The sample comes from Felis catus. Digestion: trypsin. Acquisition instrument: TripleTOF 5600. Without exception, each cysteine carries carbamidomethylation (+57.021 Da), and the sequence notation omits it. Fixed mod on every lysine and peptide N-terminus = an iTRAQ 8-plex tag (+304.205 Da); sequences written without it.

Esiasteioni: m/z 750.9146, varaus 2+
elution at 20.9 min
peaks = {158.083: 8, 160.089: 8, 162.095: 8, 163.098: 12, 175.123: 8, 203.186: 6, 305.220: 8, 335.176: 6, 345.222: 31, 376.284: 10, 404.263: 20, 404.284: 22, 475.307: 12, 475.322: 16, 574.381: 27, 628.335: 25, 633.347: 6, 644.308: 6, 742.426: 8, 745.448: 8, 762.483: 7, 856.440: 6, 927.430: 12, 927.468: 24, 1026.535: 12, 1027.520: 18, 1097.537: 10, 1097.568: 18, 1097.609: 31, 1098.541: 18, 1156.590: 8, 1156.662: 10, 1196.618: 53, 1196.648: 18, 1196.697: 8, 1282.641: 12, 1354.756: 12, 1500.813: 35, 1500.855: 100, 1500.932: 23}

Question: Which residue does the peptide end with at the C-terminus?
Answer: Arginine (R)

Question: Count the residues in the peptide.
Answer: 12 residues long.

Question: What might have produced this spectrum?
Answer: VAVGNQPADIGR, probability 0.90

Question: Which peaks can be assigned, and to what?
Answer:
  345.222 y3
  628.335 y6
  927.468 y9
  1026.535 y10
  1097.568 y11
  404.284 b1
  475.322 b2
  574.381 b3
  745.448 b5
  376.284 a1
  742.426 parent-NH3 2+

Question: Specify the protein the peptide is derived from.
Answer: Interferon-induced GTP-binding protein Mx1 (MX1, A0ABI7XYM1), residues 183 to 194.

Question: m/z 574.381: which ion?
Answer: m/z 574.381 is due to b3, that is, the first 3 residues (VAV), charge 1+.

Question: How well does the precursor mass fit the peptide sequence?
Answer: From the calculated m/z, 750.9254, an error of -14.4 ppm follows.

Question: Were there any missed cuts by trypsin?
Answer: The peptide contains none.